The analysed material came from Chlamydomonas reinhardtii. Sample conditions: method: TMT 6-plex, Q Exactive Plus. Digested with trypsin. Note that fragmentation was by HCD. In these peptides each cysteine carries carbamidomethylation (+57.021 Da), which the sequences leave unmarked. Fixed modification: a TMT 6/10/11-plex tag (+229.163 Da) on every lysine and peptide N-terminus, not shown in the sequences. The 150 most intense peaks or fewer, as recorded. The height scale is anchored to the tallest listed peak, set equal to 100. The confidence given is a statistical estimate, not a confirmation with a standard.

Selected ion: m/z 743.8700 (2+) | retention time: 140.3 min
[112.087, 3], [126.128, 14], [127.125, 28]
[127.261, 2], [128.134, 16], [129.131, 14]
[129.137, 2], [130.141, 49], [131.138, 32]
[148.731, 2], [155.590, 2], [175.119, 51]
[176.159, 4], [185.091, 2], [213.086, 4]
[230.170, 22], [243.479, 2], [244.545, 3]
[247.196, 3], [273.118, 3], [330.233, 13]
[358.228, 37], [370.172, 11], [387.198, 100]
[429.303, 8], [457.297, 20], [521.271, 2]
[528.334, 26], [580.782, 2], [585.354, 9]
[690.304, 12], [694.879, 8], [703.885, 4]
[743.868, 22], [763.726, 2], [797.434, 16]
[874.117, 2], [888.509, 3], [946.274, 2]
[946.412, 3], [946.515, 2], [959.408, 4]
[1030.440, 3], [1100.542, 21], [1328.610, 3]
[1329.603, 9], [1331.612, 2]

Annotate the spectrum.
112.087 (Imm-R-NH3); 126.128 (reporter); 127.125 (reporter); 128.134 (reporter); 129.131 (reporter); 129.137 (reporter); 130.141 (reporter); 131.138 (reporter); 175.119 (y1); 185.091 (PD-CO internal); 213.086 (PD internal); 230.170 (tag ion); 273.118 (y2-NH3); 330.233 (a1); 358.228 (b1); 370.172 (y3-NH3); 387.198 (y3); 429.303 (a2); 457.297 (b2); 528.334 (b3); 585.354 (b4); 690.304 (y6); 743.868 (prec²⁺); 797.434 (b6); 959.408 (y9); 1030.440 (y10); 1100.542 (b9)

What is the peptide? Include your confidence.
QVAGPDTSDPDR
Estimated confidence: 0.99

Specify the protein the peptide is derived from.
JmjC domain-containing protein (CHLRE_03g175750v5, A0A2K3DXE4), residues 290 to 301.